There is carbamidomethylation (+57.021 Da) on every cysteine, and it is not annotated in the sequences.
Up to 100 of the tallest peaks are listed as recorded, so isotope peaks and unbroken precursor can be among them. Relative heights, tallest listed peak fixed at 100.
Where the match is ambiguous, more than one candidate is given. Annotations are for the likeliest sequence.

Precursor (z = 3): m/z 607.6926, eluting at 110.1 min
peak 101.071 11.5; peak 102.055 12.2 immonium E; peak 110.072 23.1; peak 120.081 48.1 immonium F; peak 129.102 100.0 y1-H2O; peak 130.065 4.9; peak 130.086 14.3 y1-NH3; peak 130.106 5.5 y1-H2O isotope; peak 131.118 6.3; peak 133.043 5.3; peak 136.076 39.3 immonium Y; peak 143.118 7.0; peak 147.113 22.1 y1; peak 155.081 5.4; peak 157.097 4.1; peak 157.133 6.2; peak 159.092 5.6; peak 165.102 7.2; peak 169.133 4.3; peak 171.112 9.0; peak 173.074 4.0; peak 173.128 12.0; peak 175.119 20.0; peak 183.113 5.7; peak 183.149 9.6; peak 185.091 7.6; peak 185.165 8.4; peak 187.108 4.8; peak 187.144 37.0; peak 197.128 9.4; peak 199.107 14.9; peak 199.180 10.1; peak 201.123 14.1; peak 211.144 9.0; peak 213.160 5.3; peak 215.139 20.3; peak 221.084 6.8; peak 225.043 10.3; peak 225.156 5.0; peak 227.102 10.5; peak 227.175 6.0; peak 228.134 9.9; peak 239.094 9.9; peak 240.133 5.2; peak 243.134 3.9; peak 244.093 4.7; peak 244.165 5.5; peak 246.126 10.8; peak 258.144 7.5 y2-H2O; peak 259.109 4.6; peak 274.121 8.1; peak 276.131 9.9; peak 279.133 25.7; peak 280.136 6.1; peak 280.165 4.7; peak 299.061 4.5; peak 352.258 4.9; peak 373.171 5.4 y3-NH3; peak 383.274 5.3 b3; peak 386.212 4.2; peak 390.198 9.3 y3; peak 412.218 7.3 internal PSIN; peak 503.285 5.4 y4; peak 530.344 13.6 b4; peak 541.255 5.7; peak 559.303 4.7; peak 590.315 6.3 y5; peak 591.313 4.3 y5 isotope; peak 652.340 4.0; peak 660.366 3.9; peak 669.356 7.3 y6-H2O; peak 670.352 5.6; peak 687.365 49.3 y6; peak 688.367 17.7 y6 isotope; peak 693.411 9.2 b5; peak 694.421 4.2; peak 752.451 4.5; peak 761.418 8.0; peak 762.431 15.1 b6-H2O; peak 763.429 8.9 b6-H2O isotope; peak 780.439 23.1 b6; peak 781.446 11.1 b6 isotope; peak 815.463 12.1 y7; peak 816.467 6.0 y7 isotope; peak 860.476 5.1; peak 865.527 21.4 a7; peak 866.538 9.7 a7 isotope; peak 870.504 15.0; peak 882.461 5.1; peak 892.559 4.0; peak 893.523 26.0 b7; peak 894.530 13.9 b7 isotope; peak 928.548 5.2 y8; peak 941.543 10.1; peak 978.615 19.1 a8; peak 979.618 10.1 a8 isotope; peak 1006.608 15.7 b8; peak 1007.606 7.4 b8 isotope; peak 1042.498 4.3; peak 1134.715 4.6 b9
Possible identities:
- RIIFYSLIKPSINEK (confident)
Modifications: none
Elemental formula: C86H141N21O22
Error: -0.0 ppm
Explained intensity: 53%
Bonds covered: 11 of 14
Organism: Homo sapiens
Order not shown by the fragments: R1-I3, N13-E14

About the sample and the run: The sample derives from Homo sapiens. The sample: material: peripheral blood mononuclear cells; treatment: untreated control; extract: nuclear proteins; method: Q Exactive LC-MS/MS. Proteins were cut into peptides with trypsin. Fragmentation by HCD.